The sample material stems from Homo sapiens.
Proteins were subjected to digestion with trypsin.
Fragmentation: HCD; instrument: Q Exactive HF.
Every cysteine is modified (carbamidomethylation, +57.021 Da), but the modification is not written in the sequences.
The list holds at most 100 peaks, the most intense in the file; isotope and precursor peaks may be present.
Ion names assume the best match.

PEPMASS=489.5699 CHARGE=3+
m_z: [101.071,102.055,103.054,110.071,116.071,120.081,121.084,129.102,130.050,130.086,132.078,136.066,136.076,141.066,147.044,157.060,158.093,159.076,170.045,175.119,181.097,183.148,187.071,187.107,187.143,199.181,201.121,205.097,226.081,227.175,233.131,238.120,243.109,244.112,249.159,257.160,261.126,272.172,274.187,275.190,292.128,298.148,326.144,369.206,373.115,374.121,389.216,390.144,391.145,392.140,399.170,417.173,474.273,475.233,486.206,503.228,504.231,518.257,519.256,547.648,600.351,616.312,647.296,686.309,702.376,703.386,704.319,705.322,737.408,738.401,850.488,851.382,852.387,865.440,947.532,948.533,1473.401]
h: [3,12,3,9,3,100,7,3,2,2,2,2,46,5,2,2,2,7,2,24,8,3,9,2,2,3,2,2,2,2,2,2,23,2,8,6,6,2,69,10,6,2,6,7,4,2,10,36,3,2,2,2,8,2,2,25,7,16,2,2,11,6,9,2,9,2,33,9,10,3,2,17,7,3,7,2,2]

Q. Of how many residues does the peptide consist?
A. Residue count: 12.

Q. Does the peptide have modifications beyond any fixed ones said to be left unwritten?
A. Yes. The peptide carries the following: oxidation on M3.

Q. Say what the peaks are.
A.
ion	m/z
immonium F	120.081
y2	274.187
b3	390.144
y6	704.319
b4	503.228
y1	175.119
b2	243.109
y7	851.382
y4	518.257
immonium E	102.055
y3	389.216
y2 iso1	275.190
internal GE	187.071
y6 iso1	705.322
y5	647.296
immonium F iso1	121.084
internal GE-CO	159.076
y7 iso1	852.387
b4 iso1	504.231
y2-NH3	257.160
b5	616.312
internal M[Oxidation]I	261.126
b3-CH4SO	326.144
b3-NH3	373.115
b3 iso1	391.145
internal IL-CO	199.181
immonium Q	101.071
a4	475.233
y4 iso1	519.256
y1-NH3	158.093
internal IL	227.175
y6-H2O	686.309
b2 iso1	244.112
internal M[Oxidation]I-CO	233.131
internal EED	374.121
b4-NH3	486.206
internal FG	205.097
b2-NH3	226.081

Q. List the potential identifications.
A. NQM[Oxidation]ILFGEEDVR, 0.99

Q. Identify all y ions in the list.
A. y1, y2, y3, y4, y5, y6 and y7.